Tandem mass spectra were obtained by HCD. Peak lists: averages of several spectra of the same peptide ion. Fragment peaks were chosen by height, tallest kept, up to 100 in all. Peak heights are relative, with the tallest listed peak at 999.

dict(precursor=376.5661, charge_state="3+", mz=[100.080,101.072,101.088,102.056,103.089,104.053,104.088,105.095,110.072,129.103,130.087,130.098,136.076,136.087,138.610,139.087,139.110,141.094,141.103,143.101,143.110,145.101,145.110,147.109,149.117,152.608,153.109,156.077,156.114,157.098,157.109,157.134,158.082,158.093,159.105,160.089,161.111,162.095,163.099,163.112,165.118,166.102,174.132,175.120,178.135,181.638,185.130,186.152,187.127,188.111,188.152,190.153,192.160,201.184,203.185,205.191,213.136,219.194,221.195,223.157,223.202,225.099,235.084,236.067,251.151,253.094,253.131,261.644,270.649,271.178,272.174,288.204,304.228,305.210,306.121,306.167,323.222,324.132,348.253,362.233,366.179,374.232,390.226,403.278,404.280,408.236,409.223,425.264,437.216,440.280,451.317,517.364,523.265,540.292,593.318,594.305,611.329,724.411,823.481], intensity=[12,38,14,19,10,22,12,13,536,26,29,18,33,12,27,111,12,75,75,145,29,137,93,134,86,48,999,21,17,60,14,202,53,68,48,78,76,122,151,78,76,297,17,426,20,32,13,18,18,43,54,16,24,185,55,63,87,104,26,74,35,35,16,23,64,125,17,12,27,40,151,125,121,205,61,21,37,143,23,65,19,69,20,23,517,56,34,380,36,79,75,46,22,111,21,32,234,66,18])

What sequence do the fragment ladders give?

A precursor at m/z 376.5661 with charge 3+ means a neutral mass of 1126.676 Da.

The y ions, taken from the C-terminus, build up from water plus a proton (19.018):
y1 175.120: +156.102 = R
y2 288.204: +113.084 = L/I
y3 425.264: +137.060 = H
y4 540.292: +115.028 = D
y5 611.329: +71.037 = A
y6 724.411: +113.082 = L/I
From the last y ion up to MH+: 403.27 = V with the terminal +304.21

Reading from the N-terminal end, the b series starts at a proton (1.007):
b1 404.280: +403.273 = V with the terminal +304.21
b2 517.364: +113.084 = L/I

The matching sequence is [iTRAQ8plex]-VIADHIR, which has a calculated mass of 1126.677 Da. The masses do not tell L from I, so that choice is not read from the ladders.

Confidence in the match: 99%
Matched peaks:
110.07  imm H
157.11  y(1)-H2O
158.09  y(1)-NH3
175.12  y(1)
213.14  y(3)++
261.64  y(4)-H2O++
270.65  y(4)++
271.18  y(2)-NH3
288.20  y(2)
305.21  cleaved tag
306.17  y(5)++
324.13  int ADH
366.18  int DHI
404.28  b(1)
408.24  y(3)-NH3
425.26  y(3)
437.22  int IADH
517.36  b(2)
523.27  y(4)-NH3
540.29  y(4)
593.32  y(5)-H2O
594.31  y(5)-NH3
611.33  y(5)
724.41  y(6)